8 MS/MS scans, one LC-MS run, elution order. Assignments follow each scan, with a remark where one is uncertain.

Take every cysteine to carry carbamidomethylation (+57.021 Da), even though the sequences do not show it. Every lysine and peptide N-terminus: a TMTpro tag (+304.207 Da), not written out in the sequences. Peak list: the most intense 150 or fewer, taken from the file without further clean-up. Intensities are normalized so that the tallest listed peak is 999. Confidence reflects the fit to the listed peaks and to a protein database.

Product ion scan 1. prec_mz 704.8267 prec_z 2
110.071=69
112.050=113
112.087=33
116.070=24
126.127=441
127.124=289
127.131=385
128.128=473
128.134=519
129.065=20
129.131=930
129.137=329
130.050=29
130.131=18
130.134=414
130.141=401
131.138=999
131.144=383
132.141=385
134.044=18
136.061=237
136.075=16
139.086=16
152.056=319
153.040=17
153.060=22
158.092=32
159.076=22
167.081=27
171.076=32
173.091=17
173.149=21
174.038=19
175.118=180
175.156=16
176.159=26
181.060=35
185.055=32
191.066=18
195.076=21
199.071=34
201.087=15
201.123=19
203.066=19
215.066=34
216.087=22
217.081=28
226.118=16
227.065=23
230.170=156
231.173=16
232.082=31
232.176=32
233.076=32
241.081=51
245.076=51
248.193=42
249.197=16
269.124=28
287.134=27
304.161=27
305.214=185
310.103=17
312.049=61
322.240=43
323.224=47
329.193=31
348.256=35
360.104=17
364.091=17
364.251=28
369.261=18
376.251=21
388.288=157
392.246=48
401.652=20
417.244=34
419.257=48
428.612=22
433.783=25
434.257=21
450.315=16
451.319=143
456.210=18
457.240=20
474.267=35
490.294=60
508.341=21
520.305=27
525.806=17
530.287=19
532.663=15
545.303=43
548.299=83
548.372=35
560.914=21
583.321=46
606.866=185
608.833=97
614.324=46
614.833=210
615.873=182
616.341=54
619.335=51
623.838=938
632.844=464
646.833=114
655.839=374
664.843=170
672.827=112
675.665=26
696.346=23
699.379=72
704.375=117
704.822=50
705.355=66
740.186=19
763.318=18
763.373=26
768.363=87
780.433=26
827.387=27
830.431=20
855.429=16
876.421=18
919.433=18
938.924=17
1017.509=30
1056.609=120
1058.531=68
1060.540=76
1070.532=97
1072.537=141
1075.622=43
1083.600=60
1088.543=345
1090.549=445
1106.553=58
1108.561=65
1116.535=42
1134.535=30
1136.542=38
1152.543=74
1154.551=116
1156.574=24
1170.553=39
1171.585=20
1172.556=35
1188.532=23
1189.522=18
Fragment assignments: reporter ion (131.138), reporter ion (129.131), reporter ion (128.134), reporter ion (128.128), reporter ion (126.127), reporter ion (130.134), reporter ion (130.141), reporter ion (132.141), reporter ion (127.131), reporter ion (131.144), parent-H3PO4++ (655.839), reporter ion (129.137), reporter ion (127.124), tag ion (305.214), y1 (175.118), parent-CH4SO++ (672.827), b3-H3PO4 (548.299), y7-CH4SO (699.379), y6 (616.341), parent++ (704.822), b1 (392.246), y5 (545.303), y4 (474.267), y3 (417.244), Imm-R-NH3 (112.087), y1-NH3 (158.092), a1 (364.251), y2-NH3 (287.134), y2 (304.161), y7 (763.373), y4-NH3 (457.240), y9-H3PO4 (919.433), reporter ion (130.131)
Likeliest peptide: SSS[+79.9663]M[+15.9949]AAGLER
Estimated probability: 55%
Not ruled out: SS[+79.9663]SM[+15.9949]AAGLER (35%)
The site of the modification is ambiguous.
Source protein: BAR/IMD domain-containing adapter protein 2 (Baiap2, Q8BKX1)

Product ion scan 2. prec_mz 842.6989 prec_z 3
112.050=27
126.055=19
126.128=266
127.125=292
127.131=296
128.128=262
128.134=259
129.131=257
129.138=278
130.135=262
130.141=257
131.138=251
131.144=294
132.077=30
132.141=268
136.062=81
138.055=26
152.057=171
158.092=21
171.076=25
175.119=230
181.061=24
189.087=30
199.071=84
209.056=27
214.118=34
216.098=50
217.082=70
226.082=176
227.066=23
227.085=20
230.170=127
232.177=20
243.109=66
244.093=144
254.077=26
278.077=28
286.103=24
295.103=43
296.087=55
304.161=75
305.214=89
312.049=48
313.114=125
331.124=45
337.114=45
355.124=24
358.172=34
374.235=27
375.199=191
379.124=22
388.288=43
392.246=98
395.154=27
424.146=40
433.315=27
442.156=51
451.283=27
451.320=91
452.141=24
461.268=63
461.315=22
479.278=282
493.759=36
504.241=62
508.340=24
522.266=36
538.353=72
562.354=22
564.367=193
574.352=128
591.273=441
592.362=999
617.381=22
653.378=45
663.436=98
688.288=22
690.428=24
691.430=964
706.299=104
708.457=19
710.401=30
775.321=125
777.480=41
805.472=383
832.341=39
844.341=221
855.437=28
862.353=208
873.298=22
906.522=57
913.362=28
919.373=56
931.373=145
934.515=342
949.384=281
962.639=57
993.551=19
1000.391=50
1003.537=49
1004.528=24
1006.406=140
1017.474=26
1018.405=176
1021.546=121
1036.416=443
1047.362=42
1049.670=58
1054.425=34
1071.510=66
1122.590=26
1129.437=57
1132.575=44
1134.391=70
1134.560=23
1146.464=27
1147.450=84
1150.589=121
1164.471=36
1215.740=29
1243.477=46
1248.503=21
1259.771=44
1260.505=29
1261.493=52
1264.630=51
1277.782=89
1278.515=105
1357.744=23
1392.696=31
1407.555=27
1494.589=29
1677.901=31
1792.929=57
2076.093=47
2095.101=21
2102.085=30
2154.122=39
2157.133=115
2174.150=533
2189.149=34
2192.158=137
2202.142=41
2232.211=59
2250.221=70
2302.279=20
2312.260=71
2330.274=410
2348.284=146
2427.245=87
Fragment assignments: b3 (592.362), b4 (691.430), y10-H3PO4 (1036.416), y5 (591.273), b5 (805.472), b6 (934.515), reporter ion (127.131), reporter ion (131.144), reporter ion (127.125), b2 (479.278), y9-H3PO4 (949.384), reporter ion (129.138), reporter ion (132.141), reporter ion (126.128), reporter ion (128.128), reporter ion (130.135), reporter ion (128.134), reporter ion (129.131), reporter ion (130.141), reporter ion (131.138), y1 (175.119), y8-H3PO4 (862.353), a3 (564.367), y3 (375.199), internal NE-H2O (226.082), internal NE (244.093), b3-H2O (574.352), internal NES-H2O (313.114), y7-H3PO4 (775.321), b8 (1150.589), b7 (1021.546), y12-H3PO4 (1278.515), y6 (706.299), a4 (663.436), b1 (392.246), tag ion (305.214), internal ES-H2O (199.071), y2 (304.161), internal ES (217.082), y10 (1134.391), internal NQ (243.109), b2-H2O (461.268), y4 (504.241), a6 (906.522), b9 (1264.630), internal QS (216.098), b7-H2O (1003.537), internal NES (331.124), b8-H2O (1132.575), y9 (1047.362), a5 (777.480), y11-H3PO4 (1164.471), internal VN (214.118), y3-NH3 (358.172), b10 (1392.696), internal ES-CO (189.087), y14-H3PO4 (1494.589), y13-H3PO4 (1407.555), a2 (451.283), a8 (1122.590), b7-NH3 (1004.528), y7 (873.298), y6-H2O (688.288), y1-NH3 (158.092), internal NE-H2O isotope (227.085), a7 (993.551)
Likeliest peptide: SSLVNESENQSSSS[+79.9663]DSEAER
Estimated probability: 95%
Not ruled out: none found
Modified residues: phosphorylation on S14 | Calculated monoisotopic mass: 2525.0727 Da | Precursor mass error: +0.9 ppm | Matched intensity: 68% | Bonds covered: 18 of 19 | Source protein: Transcription factor 7-like 1 (Tcf7l1, Q9Z1J1) | Residues the ladder does not order: none

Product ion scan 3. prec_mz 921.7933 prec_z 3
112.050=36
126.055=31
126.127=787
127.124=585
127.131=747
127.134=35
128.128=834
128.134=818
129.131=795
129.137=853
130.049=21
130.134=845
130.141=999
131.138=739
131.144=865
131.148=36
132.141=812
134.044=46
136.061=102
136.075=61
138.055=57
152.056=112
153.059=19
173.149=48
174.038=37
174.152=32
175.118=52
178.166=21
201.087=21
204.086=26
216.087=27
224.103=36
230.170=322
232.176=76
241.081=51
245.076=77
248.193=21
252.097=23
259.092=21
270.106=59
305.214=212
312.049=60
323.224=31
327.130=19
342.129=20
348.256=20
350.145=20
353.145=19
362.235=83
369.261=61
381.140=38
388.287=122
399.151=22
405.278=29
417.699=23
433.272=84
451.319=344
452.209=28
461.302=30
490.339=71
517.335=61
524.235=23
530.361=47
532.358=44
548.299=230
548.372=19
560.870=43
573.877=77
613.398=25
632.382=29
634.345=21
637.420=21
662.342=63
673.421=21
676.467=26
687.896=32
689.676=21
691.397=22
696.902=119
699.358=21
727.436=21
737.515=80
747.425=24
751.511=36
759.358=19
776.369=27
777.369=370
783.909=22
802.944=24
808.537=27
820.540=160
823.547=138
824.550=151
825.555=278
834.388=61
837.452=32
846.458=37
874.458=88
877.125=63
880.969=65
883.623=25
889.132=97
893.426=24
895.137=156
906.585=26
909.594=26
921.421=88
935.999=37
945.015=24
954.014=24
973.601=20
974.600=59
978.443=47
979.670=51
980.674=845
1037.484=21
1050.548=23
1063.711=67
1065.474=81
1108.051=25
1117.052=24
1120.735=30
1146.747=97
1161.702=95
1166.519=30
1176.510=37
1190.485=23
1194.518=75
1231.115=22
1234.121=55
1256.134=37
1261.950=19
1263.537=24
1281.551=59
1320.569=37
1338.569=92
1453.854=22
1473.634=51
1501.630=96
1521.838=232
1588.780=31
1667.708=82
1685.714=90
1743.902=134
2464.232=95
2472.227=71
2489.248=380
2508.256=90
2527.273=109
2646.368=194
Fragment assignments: reporter ion (130.141), reporter ion (131.144), reporter ion (129.137), reporter ion (130.134), y3 (980.674), reporter ion (128.128), reporter ion (128.134), reporter ion (132.141), reporter ion (129.131), reporter ion (126.127), reporter ion (127.131), reporter ion (131.138), reporter ion (127.124), b5 (777.369), y1 (451.319), b3 (548.299), tag ion (305.214), parent-H3PO4+++ (889.132), b13 (1501.630), b12 (1338.569), b15-H3PO4 (1685.714), b2 (433.272), b1 (362.235), b9 (1065.474), b10 (1194.518), y4-H3PO4 (1063.711), b4 (662.342), b6 (834.388), Imm-Y (136.075), b11 (1281.551), a13 (1473.634), b8 (978.443), y4-H3PO4++ (532.358), b12-H2O (1320.569), b10-H2O (1176.510), reporter ion (131.148), reporter ion (127.134), a10 (1166.519), a2 (405.278), y2 (883.623), y13-H3PO4++ (945.015), b11-H2O (1263.537), a9 (1037.484), a4 (634.345), b5-H2O (759.358)
Likeliest peptide: GADNDGSGSESGYTT[+79.9663]PKK
Estimated probability: 99%
Not ruled out: none found
Modified residues: phosphorylation on T15 | Calculated monoisotopic mass: 2762.3582 Da | Precursor mass error: -0.0 ppm | Matched intensity: 68% | Bonds covered: 15 of 17 | Source protein: FMR1-interacting protein NUFIP2 (Nufip2, Q5F2E7) | Residues the ladder does not order: S7-G8, T14-T15

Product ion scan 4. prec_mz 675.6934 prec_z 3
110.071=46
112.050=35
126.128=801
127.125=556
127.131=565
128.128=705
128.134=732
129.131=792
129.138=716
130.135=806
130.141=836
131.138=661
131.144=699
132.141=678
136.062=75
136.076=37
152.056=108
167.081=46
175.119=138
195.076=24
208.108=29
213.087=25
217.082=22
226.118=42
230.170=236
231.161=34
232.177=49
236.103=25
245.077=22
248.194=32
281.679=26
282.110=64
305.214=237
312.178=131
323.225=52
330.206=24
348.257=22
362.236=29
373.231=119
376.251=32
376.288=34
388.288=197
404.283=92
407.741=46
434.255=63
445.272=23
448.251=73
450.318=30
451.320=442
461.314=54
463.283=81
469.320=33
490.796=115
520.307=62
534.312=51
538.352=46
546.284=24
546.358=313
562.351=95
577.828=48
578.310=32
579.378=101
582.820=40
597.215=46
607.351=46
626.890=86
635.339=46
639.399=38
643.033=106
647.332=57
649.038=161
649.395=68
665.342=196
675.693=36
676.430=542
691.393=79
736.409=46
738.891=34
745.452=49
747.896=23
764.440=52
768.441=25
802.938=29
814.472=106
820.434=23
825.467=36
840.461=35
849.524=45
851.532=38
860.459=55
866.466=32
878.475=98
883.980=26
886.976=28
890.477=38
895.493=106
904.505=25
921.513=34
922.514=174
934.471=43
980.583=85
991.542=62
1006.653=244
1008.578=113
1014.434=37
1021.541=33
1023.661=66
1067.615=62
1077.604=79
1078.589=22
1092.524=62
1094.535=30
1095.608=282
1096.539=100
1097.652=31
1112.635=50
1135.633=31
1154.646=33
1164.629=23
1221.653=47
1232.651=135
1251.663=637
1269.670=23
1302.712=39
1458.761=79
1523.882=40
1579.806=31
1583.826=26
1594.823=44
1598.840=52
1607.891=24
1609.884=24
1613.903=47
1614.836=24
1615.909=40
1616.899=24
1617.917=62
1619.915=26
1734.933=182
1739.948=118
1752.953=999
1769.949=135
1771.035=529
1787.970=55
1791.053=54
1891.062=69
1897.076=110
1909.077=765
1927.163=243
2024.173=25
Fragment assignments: reporter ion (130.141), reporter ion (130.135), reporter ion (126.128), reporter ion (129.131), reporter ion (128.134), reporter ion (129.138), reporter ion (128.128), reporter ion (131.144), reporter ion (132.141), reporter ion (131.138), b9-H3PO4 (1251.663), reporter ion (127.131), reporter ion (127.125), y1 (451.320), b7 (1095.608), tag ion (305.214), y4-H3PO4++ (373.231), b6 (1008.578), parent-H3PO4+++ (643.033), b5 (895.493), y2 (579.378), b5-NH3 (878.475), y2-NH3 (562.351), a6 (980.583), b7-H2O (1077.604), b5++ (448.251), a7 (1067.615), b6-NH3 (991.542), b1 (461.314), y4-H3PO4 (745.452), b2-NH3 (607.351), b8-H2O++ (582.820), Imm-Y (136.076), parent+++ (675.693), b1++ (231.161), b11-H3PO4++ (738.891), y2-NH3++ (281.679), y3-NH3++ (330.206), b8-H2O (1164.629), b7-NH3 (1078.589)
Likeliest peptide: RYPSSISSS[+79.9663]PQK
Estimated probability: 80%
Not ruled out: RYPSSISS[+79.9663]SPQK (15%)
The site of the modification is ambiguous.

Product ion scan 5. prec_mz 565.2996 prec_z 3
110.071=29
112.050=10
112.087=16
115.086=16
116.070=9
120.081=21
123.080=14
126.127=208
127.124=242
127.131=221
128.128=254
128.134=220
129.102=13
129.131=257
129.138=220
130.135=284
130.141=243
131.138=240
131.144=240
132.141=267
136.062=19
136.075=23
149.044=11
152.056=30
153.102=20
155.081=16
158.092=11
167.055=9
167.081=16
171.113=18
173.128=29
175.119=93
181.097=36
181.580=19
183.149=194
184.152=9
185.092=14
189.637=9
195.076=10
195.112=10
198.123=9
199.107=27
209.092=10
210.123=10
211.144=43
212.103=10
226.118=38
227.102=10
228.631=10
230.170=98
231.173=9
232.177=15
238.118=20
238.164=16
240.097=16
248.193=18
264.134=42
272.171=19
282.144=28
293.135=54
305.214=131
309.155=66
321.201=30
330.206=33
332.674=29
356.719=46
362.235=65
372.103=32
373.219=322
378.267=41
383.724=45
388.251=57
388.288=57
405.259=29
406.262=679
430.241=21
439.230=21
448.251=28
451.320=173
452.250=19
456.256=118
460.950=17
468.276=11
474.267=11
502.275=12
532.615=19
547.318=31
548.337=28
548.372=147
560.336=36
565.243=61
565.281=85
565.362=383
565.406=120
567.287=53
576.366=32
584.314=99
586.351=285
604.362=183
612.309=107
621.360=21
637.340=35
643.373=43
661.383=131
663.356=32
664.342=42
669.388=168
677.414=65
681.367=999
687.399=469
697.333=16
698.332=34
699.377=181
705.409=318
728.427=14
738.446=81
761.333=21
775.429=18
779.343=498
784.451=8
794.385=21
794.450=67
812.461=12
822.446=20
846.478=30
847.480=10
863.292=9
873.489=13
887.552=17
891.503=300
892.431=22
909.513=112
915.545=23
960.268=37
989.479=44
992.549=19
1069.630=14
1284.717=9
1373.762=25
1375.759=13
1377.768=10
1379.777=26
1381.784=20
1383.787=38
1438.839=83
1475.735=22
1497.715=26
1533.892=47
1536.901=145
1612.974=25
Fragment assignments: y6-H3PO4 (681.367), b1 (406.262), y6 (779.343), b4-H2O (687.399), y3 (373.219), b4 (705.409), y8-H3PO4 (891.503), b3-H2O (586.351), reporter ion (130.135), reporter ion (132.141), reporter ion (129.131), reporter ion (128.128), reporter ion (130.141), reporter ion (127.124), reporter ion (131.144), reporter ion (131.138), reporter ion (127.131), reporter ion (128.134), reporter ion (129.138), reporter ion (126.127), internal PL-CO (183.149), b3 (604.362), tag ion (305.214), y4-H3PO4 (456.256), y5-H3PO4 (584.314), y1 (175.119), y7-H3PO4 (794.450), a4 (677.414), y8 (989.479), internal PL (211.144), a1 (378.267), internal PQ (226.118), internal PT-H2O (181.097), a3 (576.366), internal PT (199.107), b6 (915.545), y7 (892.431), y6-H2O (761.333), y9-H3PO4 (992.549), internal PT-CO (171.113), a6 (887.552), Imm-R-NH3 (112.087), y1-NH3 (158.092), y4-H3PO4++ (228.631), internal PQ-CO (198.123), internal PL-CO isotope (184.152), b5-H2O (784.451)
Likeliest peptide: TPTTPLPQT[+79.9663]PTR
Estimated probability: 98%
Not ruled out: none found
Modified residues: phosphorylation on T9 | Calculated monoisotopic mass: 1692.8772 Da | Precursor mass error: -0.2 ppm | Matched intensity: 66% | Bonds covered: 7 of 11 | Source protein: Fibroblast growth factor receptor substrate 2 (Frs2, Q8C180) | Residues the ladder does not order: P2-T3, P7-T9, P10-T11

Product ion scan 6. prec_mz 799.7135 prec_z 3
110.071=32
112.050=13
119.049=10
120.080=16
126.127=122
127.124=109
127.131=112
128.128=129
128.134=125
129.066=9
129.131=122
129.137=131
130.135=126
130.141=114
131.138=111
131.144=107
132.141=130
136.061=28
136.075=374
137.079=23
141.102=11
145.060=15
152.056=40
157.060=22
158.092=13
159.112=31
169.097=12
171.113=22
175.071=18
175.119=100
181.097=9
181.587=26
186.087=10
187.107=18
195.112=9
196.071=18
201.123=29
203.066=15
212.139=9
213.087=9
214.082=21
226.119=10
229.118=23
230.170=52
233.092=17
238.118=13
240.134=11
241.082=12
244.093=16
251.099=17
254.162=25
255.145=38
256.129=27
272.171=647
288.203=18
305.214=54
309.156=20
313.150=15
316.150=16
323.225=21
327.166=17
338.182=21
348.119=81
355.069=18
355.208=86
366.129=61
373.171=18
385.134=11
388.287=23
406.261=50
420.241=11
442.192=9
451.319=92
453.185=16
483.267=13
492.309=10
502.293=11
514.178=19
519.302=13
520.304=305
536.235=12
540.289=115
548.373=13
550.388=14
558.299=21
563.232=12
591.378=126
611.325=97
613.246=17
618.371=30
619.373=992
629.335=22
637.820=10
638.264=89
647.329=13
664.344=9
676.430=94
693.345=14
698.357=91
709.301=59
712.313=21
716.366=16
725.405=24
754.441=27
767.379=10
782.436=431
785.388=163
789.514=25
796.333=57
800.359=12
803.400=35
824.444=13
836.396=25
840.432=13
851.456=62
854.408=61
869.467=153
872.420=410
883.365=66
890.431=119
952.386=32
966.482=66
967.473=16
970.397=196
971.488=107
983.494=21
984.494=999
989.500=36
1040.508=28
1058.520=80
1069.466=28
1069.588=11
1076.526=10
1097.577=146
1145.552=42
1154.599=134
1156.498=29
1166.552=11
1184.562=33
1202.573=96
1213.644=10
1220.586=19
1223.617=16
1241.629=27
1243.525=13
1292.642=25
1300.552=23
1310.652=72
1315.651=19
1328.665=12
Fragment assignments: b6 (984.494), b3 (619.373), y2 (272.171), b4 (782.436), y9-H3PO4 (872.420), Imm-Y (136.075), b2 (520.304), y9 (970.397), y8-H3PO4 (785.388), b5 (869.467), b7 (1097.577), b8 (1154.599), reporter ion (129.137), reporter ion (132.141), reporter ion (128.128), a3 (591.378), reporter ion (130.135), reporter ion (128.134), reporter ion (126.127), reporter ion (129.131), y18-H3PO4++ (890.431), y5-H3PO4 (540.289), reporter ion (130.141), reporter ion (127.131), reporter ion (131.138), reporter ion (127.124), reporter ion (131.144), y10-H3PO4 (971.488), y1 (175.119), y6-H3PO4 (611.325), y13-H3PO4 (1202.573), y7-H3PO4 (698.357), y5 (638.264), y3-H3PO4 (355.208), internal YSD-H2O (348.119), y11-H3PO4 (1058.520), b10-H2O (1310.652), b6-H2O (966.482), y8 (883.365), b5-H2O (851.456), internal YSD (366.129), y6 (709.301), y7 (796.333), tag ion (305.214), b1 (406.261), y12-H3PO4 (1145.552), y2-NH3 (255.145), y9-H2O (952.386), internal SV-CO (159.112), y11 (1156.498), internal DL-CO (201.123), y10 (1069.466), b9 (1241.629), a4 (754.441), y2-H2O (254.162), y13 (1300.552), internal DL (229.118), Imm-Y isotope (137.079), internal LG (171.113), internal SS-H2O (157.060), y14-H3PO4 (1315.651), internal SDLG (373.171), internal SV (187.107), internal SS (175.071), y3 (453.185), internal SDL (316.150), b6-NH3 (967.473), b9-H2O (1223.617), internal GS (145.060), internal SD (203.066), y1-NH3 (158.092), y4-H3PO4 (483.267), y12 (1243.525), y4-H2O (563.232), internal SV-H2O (169.097), b10 (1328.665), a7 (1069.588), b2-H2O (502.293), a9 (1213.644), a2 (492.309), internal GQ (186.087), internal AG (129.066)
Likeliest peptide: TNVYSDLGSSVSSSAGQT[+79.9663]PR
Estimated probability: 99%
Not ruled out: none found
Modified residues: phosphorylation on T18 | Calculated monoisotopic mass: 2396.1182 Da | Precursor mass error: +0.2 ppm | Matched intensity: 86% | Bonds covered: 18 of 19 | Source protein: Rab11 family-interacting protein 4 (Rab11fip4, Q8BQP8) | Residues the ladder does not order: G16-Q17

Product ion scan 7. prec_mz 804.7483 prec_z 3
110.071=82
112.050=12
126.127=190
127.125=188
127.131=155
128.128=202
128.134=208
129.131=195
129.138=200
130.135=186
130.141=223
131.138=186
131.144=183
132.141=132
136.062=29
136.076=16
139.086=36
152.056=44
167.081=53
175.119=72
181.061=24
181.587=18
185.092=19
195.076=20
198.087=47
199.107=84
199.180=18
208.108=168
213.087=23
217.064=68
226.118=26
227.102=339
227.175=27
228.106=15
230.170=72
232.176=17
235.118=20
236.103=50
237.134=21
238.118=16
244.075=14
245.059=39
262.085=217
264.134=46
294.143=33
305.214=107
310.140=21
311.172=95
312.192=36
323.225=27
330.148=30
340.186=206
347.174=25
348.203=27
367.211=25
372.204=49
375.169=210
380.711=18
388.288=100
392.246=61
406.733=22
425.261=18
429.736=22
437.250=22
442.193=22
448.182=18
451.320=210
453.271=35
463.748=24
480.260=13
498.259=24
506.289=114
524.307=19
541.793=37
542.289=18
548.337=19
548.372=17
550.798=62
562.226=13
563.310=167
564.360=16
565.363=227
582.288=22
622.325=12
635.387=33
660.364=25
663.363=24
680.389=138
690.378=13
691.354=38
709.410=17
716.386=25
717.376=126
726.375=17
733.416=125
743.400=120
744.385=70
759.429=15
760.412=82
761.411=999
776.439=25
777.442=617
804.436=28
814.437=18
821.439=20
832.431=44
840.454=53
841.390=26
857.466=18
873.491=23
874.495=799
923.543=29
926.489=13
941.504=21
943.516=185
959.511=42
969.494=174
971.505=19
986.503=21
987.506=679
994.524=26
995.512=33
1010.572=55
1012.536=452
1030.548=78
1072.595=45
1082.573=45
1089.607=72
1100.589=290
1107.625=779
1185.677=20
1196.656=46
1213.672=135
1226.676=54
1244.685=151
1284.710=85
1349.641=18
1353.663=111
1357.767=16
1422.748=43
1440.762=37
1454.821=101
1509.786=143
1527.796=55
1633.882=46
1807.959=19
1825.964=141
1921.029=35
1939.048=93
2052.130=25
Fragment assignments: b5 (761.411), y5 (874.495), b7 (987.506), y4 (777.442), internal PE (227.102), b8 (1100.589), y2 (565.363), reporter ion (130.141), y1 (451.320), reporter ion (128.134), internal PEL (340.186), reporter ion (128.128), reporter ion (129.138), reporter ion (129.131), reporter ion (126.127), reporter ion (127.125), reporter ion (131.138), reporter ion (130.135), y6-H3PO4 (943.516), reporter ion (131.144), b7-H2O (969.494), b3 (563.310), reporter ion (127.131), y3 (680.389), b9 (1213.672), reporter ion (132.141), a5 (733.416), b5-H2O (743.400), b2 (506.289), tag ion (305.214), b10 (1284.710), internal PT (199.107), y4-NH3 (760.412), y7-H3PO4 (1030.548), b5-NH3 (744.385), b1 (392.246), b6-H2O (840.454), b9-NH3 (1196.656), b8-H2O (1082.573), a8 (1072.595), a7 (959.511), b12-H3PO4 (1440.762), internal PELL (453.271), internal LL (227.175), b4 (660.364), y3-NH3 (663.363), internal PD (213.087), internal PPD (310.140), a9 (1185.677), internal PELLA (524.307), internal PD-CO (185.092), y2-NH3 (548.337), y4-NH3++ (380.711), y5-NH3 (857.466), internal LL-CO (199.180), y4-H2O (759.429), internal PE isotope (228.106)
Likeliest peptide: SNGPTPELLASS[+79.9663]PPDNK
Estimated probability: 95%
Not ruled out: none found
Modified residues: phosphorylation on S12 | Calculated monoisotopic mass: 2411.2231 Da | Precursor mass error: +0.0 ppm | Matched intensity: 63% | Bonds covered: 14 of 16 | Source protein: FERM, ARHGEF and pleckstrin domain-containing protein 1 (Farp1, F8VPU2) | Residues the ladder does not order: P6-E7, S11-S12

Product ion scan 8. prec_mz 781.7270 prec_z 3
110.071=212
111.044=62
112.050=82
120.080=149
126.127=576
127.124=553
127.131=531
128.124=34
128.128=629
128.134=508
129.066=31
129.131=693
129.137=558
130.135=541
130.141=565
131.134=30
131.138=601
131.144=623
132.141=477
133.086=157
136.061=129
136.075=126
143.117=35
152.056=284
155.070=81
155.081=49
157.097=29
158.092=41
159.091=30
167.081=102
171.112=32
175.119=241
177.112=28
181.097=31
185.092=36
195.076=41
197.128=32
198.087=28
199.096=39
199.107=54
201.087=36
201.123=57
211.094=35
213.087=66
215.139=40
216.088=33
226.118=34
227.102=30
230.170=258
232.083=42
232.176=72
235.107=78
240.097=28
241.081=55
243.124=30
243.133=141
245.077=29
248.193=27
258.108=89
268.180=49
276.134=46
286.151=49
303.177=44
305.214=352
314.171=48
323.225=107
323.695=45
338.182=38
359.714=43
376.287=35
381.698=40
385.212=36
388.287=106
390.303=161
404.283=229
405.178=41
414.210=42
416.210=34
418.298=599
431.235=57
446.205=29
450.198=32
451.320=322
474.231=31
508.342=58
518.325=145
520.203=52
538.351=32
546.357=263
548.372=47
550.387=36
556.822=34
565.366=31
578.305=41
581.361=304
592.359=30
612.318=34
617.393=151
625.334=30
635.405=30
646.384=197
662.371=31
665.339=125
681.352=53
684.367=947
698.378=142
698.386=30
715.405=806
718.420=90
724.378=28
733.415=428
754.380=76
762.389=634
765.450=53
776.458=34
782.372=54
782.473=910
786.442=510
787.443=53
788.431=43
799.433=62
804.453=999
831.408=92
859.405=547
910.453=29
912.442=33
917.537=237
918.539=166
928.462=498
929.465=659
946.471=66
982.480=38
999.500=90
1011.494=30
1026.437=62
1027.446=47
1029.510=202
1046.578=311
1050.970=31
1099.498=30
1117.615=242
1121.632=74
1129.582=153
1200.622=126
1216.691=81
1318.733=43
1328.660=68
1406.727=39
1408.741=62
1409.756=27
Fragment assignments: b5 (804.453), b4-H2O (715.405), reporter ion (129.131), y6 (762.389), reporter ion (128.128), reporter ion (131.144), reporter ion (131.138), reporter ion (126.127), reporter ion (130.141), reporter ion (129.137), reporter ion (127.124), reporter ion (130.135), reporter ion (127.131), b5-H2O (786.442), reporter ion (128.134), y8-H3PO4 (928.462), reporter ion (132.141), b4 (733.415), tag ion (305.214), b7 (1046.578), b8 (1117.615), y1 (175.119), b6 (917.537), b1 (404.283), y9-H3PO4 (1029.510), b3 (646.384), b6 isotope (918.539), Imm-F (120.080), b2 (518.325), internal LE (243.133), y5 (665.339), internal PS-H2O (167.081), y7-H3PO4 (831.408), b9 (1216.691), internal SF (235.107), y12-H3PO4 (1328.660), y8 (1026.437), internal VT (201.123), y3 (431.235), internal TP (199.107), b5-H2O isotope (787.443), y2-NH3 (286.151), internal ALE (314.171), y8 isotope (1027.446), internal FQ (276.134), y2 (303.177), y3-NH3 (414.210), y1-NH3 (158.092), y4 (578.305), internal LE-CO (215.139), y6++ (381.698), internal PS (185.092), internal EA (201.087), a1 (376.287), internal AV-CO (143.117), reporter ion (128.124), y7-H3PO4++ (416.210), a5 (776.458), internal AV (171.112), internal TP-H2O (181.097), reporter ion (131.134), internal PS-CO (157.097)
Likeliest peptide: VNQSALEAVTPS[+79.9663]PSFQQR
Estimated probability: 98%
Not ruled out: none found
Modified residues: phosphorylation on S12 | Calculated monoisotopic mass: 2342.1592 Da | Precursor mass error: -0.0 ppm | Matched intensity: 61% | Bonds covered: 16 of 17 | Source protein: DCC-interacting protein 13-alpha (Appl1, Q8K3H0) | Residues the ladder does not order: P11-S12

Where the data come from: Organism of origin: Mus musculus. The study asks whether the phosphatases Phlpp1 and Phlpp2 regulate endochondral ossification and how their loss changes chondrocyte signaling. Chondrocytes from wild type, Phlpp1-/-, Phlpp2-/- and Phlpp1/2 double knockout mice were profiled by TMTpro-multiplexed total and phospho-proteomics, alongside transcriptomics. Recorded for this sample: material: chondrocytes; extract: phosphopeptide enriched (Fe-NTA); fraction: 07. The proteins were cleaved with trypsin. The peptides were measured on Orbitrap Fusion Lumos.